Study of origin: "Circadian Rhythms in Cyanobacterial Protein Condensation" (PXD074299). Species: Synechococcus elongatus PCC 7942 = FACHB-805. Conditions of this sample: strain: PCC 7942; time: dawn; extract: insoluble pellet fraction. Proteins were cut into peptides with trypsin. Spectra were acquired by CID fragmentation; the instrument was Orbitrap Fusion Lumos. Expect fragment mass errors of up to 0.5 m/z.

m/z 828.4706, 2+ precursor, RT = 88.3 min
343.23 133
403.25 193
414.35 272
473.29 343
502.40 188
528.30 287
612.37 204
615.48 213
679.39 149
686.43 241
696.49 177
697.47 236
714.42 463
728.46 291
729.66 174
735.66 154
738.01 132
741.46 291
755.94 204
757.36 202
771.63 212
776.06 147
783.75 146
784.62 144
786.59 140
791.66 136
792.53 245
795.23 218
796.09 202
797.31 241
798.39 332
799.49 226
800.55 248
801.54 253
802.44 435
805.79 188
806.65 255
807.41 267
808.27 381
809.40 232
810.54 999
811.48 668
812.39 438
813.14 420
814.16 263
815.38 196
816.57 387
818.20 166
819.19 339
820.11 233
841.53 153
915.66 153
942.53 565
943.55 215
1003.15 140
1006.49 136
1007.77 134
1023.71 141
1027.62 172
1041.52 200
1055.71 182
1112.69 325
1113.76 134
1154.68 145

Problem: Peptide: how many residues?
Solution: Peptide length = 16 residues.

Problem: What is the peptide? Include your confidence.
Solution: NAGTEAGITLLLVEVR
How sure: high, 99%

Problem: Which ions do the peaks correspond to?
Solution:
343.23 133 n/a
403.25 193 y3
414.35 272 n/a
473.29 343 b5
502.40 188 y4
528.30 287 y9^2
612.37 204 n/a
615.48 213 y5
679.39 149 n/a
686.43 241 n/a
696.49 177 n/a
697.47 236 n/a
714.42 463 b8
728.46 291 y6
729.66 174 n/a
735.66 154 n/a
738.01 132 n/a
741.46 291 n/a
755.94 204 n/a
757.36 202 n/a
771.63 212 y15^2
776.06 147 n/a
783.75 146 n/a
784.62 144 n/a
786.59 140 n/a
791.66 136 n/a
792.53 245 n/a
795.23 218 n/a
796.09 202 n/a
797.31 241 b9-H2O
798.39 332 b9-NH3
799.49 226 n/a
800.55 248 n/a
801.54 253 n/a
802.44 435 n/a
805.79 188 n/a
806.65 255 n/a
807.41 267 n/a
808.27 381 n/a
809.40 232 n/a
810.54 999 n/a
811.48 668 n/a
812.39 438 n/a
813.14 420 n/a
814.16 263 n/a
815.38 196 n/a
816.57 387 n/a
818.20 166 n/a
819.19 339 precursor-H2O^2
820.11 233 n/a
841.53 153 y7
915.66 153 n/a
942.53 565 y8
943.55 215 y8 13C
1003.15 140 n/a
1006.49 136 n/a
1007.77 134 n/a
1023.71 141 n/a
1027.62 172 n/a
1041.52 200 b11
1055.71 182 y9
1112.69 325 y10
1113.76 134 y10 13C
1154.68 145 b12

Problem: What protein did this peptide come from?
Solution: DUF3887 domain-containing protein (Synpcc7942_0593, Q31QP4), residues 205 to 220; number of other genes with the same peptide: 1.

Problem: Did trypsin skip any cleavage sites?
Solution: No missed sites.

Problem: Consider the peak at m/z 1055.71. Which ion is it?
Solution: For m/z 1055.71, the assignment is y9: the last 9 residues (ITLLLVEVR), charge 1+.